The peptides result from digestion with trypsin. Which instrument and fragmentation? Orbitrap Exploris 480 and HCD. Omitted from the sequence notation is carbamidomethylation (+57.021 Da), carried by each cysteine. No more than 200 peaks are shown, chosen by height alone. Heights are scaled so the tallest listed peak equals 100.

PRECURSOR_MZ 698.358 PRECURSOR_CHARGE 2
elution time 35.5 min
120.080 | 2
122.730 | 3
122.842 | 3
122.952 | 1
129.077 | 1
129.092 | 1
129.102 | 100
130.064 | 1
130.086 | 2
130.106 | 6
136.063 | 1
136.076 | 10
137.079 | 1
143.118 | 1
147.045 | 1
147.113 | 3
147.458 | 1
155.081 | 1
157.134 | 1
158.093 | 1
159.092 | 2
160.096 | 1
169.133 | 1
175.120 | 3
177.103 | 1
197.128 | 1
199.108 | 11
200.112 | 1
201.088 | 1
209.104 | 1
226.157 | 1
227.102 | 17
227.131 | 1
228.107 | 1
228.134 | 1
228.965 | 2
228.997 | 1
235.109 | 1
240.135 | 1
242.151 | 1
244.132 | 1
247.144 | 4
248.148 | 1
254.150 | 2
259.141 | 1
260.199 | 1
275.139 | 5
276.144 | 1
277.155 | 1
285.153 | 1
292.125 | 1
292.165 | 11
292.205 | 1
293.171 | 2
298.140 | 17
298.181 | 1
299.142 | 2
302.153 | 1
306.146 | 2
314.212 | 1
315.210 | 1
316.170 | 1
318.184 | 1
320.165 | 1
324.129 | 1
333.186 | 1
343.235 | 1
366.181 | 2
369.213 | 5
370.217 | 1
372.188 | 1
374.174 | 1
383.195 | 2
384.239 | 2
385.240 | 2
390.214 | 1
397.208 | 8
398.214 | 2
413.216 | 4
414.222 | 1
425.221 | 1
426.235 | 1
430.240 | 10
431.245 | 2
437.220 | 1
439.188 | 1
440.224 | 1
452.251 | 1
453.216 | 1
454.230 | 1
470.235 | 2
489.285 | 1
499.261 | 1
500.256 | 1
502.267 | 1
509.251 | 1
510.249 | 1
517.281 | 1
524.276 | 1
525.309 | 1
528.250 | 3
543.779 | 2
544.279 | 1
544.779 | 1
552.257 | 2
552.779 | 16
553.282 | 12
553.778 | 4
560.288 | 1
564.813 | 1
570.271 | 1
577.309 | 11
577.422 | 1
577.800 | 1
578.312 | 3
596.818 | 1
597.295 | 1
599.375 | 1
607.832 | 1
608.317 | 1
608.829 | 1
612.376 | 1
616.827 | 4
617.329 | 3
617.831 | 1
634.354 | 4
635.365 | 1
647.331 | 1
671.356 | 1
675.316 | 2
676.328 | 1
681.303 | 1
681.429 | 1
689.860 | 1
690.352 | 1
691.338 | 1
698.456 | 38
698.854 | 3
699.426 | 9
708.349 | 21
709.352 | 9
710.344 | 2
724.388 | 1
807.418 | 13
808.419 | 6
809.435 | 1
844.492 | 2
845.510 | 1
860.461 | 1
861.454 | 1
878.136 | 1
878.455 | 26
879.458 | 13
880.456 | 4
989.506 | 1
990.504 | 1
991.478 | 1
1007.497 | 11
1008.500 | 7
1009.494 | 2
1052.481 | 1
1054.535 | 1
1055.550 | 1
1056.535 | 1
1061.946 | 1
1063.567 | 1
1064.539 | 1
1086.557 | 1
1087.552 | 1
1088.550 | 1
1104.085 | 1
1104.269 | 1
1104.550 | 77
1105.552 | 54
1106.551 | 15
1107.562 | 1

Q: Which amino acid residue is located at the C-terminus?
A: The residue is arginine (R).

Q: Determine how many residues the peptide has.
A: A total of 12 residues.

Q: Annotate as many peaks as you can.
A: 175.120 = y1, 333.186 = y3, 430.240 = y4, 577.309 = y5, 708.349 = y6, 807.418 = y7, 878.455 = y8, 1007.497 = y9, 1104.550 = y10, 552.779 = y10(2+), 616.827 = y11(2+), 292.165 = b2, 158.093 = y1-NH3, 259.141 = y2-NH3, 413.216 = y4-NH3, 543.779 = y10-H2O(2+), 608.317 = y11-NH3(2+), 275.139 = b2-NH3, 372.188 = b3-NH3, 155.081 = PG internal, 199.108 = PE-CO internal, 201.088 = EA internal, 226.157 = KP internal, 227.102 = PE internal, 298.140 = PEA internal, 302.153 = AVM internal, 397.208 = PEAV internal, 426.235 = KPEA internal, 528.250 = PEAVM internal, 675.316 = PEAVMF internal, 120.080 = imm. F, 136.076 = imm. Y, 137.079 = imm. Y+i, 200.112 = PE-CO internal+i, 228.107 = PE internal+i, 276.144 = b2-NH3+i, 293.171 = b2+i, 299.142 = PEA internal+i, 398.214 = PEAV internal+i, 414.222 = y4-NH3+i, 431.245 = y4+i, 544.279 = y10-H2O(2+)+i, 544.779 = y10-H2O(2+)+2i, 553.282 = y10(2+)+i, 553.778 = y10(2+)+2i, 578.312 = y5+i, 617.329 = y11(2+)+i, 617.831 = y11(2+)+2i, 709.352 = y6+i, 808.419 = y7+i, 879.458 = y8+i, 880.456 = y8+2i, 1008.500 = y9+i, 1009.494 = y9+2i, 1105.552 = y10+i, 1106.551 = y10+2i, 1107.562 = y10+3i

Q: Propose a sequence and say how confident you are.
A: YKPEAVMFPGTR
ID confidence: 0.99